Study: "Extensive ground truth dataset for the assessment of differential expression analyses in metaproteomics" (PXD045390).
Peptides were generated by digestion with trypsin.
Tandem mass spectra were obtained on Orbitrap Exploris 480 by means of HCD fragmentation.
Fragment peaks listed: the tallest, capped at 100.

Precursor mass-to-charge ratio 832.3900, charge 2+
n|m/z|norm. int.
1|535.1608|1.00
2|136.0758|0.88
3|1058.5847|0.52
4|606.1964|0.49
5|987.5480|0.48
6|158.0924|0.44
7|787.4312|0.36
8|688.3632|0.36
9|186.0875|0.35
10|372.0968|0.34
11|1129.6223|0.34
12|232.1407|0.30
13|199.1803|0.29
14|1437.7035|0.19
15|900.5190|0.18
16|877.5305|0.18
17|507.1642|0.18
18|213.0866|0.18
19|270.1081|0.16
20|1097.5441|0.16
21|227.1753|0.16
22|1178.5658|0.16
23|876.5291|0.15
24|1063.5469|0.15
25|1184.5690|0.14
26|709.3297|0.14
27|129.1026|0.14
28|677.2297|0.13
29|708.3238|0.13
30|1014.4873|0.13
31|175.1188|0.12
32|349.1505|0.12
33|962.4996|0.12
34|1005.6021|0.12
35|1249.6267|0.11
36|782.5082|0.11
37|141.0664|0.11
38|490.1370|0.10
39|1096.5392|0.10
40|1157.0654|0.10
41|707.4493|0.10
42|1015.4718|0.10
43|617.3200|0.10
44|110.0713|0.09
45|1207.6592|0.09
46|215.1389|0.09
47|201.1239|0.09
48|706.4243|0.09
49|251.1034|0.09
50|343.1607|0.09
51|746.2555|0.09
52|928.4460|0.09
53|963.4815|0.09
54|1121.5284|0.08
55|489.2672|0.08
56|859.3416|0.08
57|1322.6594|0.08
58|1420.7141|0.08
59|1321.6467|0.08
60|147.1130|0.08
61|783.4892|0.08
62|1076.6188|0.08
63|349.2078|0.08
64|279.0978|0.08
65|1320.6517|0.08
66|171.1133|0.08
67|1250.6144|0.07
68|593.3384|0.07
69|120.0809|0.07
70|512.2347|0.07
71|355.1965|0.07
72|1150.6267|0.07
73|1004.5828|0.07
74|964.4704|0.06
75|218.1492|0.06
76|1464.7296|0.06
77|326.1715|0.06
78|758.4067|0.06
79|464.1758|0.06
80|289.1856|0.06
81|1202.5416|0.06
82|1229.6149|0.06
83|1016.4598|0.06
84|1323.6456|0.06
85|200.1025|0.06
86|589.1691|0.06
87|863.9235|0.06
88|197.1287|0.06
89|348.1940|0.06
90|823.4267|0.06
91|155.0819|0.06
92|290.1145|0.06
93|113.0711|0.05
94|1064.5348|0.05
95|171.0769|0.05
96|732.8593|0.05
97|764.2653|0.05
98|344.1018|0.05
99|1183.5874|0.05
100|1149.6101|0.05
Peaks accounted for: y(1) 147.11 | y(2) 218.15 | y(3) 289.19 | y(5) 489.27 | y(6) 617.32 | y(7) 688.36 | y(8) 787.43 | y(9) 900.52 | y(10) 987.55 | y(11) 1058.58 | y(12) 1129.62 | b(4) 372.10 | b(5) 535.16 | b(6) 606.20 | b(7) 677.23 | b(8) 764.27 | y(1)-H2O 129.10 | y(2)-NH3 201.12 | b(6)-NH3 589.17 | b(8)-H2O 746.26 | b(9)-H2O 859.34 | a(4) 344.10 | a(5) 507.16 | int(VA) 171.11 | int(AQ) 200.10 | int(AEAA) 343.16 | Imm-Y 136.08
Likeliest peptide: C[+57.0215]GGN[-17.0265]YAASLVAQAEAAK (confidence 70%)